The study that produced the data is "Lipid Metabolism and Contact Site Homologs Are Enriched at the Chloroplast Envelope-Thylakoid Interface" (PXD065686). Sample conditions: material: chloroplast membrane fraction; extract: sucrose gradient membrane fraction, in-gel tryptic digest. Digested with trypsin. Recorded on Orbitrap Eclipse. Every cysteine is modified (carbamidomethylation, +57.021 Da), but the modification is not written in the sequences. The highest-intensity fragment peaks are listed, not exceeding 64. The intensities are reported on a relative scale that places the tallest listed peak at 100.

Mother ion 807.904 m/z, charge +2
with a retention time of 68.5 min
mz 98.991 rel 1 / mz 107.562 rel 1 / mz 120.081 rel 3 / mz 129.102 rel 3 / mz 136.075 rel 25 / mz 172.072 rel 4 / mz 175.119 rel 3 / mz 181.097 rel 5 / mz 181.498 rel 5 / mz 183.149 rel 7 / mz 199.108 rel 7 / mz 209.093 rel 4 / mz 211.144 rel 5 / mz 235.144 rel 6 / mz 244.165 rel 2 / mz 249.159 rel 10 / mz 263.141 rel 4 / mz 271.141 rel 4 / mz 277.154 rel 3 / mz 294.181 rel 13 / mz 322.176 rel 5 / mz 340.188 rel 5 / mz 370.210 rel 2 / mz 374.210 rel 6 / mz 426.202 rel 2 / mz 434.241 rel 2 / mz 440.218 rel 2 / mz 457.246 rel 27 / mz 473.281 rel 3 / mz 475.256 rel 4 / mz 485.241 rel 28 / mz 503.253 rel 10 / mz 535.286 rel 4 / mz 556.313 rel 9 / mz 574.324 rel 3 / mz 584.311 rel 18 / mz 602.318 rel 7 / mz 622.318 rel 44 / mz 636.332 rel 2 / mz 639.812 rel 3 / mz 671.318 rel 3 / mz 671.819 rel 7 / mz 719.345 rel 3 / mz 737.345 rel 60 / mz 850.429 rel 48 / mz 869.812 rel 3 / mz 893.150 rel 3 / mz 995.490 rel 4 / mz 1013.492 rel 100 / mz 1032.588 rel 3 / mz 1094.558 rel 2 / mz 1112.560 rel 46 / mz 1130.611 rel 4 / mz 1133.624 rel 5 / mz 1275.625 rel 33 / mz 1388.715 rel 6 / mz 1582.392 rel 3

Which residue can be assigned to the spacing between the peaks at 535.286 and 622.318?
Spacing 87.032 -> serine (S), residue mass 87.032.

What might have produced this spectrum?
EPIYVYIN[Deamidated]STGTTR (99%)

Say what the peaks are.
[(136.08, "immonium Y"), (175.12, "y_1"), (183.15, "PI-CO internal"), (199.11, "a_2"), (209.09, "b_2-H2O"), (211.14, "PI internal"), (235.14, "YV-CO internal"), (249.16, "IY-CO internal"), (263.14, "YV internal"), (277.15, "IY internal"), (322.18, "b_3-H2O"), (340.19, "b_3"), (374.21, "PIY internal"), (426.20, "YVY internal"), (434.24, "y_4"), (473.28, "PIYV internal"), (475.26, "a_4"), (485.24, "b_4-H2O"), (503.25, "b_4"), (535.29, "y_5"), (574.32, "a_5"), (584.31, "b_5-H2O"), (602.32, "b_5"), (622.32, "y_6"), (737.35, "y_7"), (850.43, "y_8"), (995.49, "y_9-H2O"), (1013.49, "y_9"), (1094.56, "y_10-H2O"), (1112.56, "y_10"), (1275.63, "y_11"), (1388.72, "y_12")]

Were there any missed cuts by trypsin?
The peptide contains none.